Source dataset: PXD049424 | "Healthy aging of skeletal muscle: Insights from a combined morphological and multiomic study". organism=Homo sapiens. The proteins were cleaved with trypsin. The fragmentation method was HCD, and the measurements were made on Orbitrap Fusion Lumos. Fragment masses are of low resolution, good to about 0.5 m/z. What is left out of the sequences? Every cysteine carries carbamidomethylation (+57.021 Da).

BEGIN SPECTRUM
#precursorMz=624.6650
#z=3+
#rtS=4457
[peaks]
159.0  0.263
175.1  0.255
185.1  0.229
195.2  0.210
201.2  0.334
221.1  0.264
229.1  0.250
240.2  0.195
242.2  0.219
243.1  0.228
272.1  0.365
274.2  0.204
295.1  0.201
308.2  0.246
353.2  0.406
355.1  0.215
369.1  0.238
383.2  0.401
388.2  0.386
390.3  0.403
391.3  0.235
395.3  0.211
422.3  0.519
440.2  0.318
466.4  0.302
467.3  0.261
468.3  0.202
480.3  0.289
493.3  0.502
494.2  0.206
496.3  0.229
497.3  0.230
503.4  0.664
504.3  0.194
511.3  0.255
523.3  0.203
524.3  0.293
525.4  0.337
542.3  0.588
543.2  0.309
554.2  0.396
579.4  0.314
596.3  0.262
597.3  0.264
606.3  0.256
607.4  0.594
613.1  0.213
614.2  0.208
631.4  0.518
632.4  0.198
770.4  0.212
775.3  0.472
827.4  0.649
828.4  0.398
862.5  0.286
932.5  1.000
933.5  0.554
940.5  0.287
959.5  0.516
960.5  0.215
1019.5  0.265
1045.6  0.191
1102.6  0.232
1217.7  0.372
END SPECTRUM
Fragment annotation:
y(1)+ +R: 175.1
y(4)+ +SGA: 390.3
y(5)+ +I: 503.4
y(6)+ +Q: 631.4
y(9)+ +AT(-18.01)F: 932.5
y(10)+ +L: 1045.6
y(10)++: 523.3
y(11)+ +G: 1102.6
y(12)+ +D: 1217.7
b(2)+ +HG: 195.2
b(3)+ +I: 308.2
b(4)+ +S: 395.3
b(5)+ +F: 542.3
b(7)+ +ID: 770.4
b(8)+ +G: 827.4
b(9)+ +L: 940.5
y(2)-NH3+: 229.1
b(5)-H2O+: 524.3
b(10)-H2O++: 497.3
y(5)+ iso1: 504.3
y(6)+ iso1: 632.4
b(8)+ iso1: 828.4
y(9)+ iso1: 933.5
Leading candidate: HGISFIDGLAT(-18.01)FQISGAR, probability 55%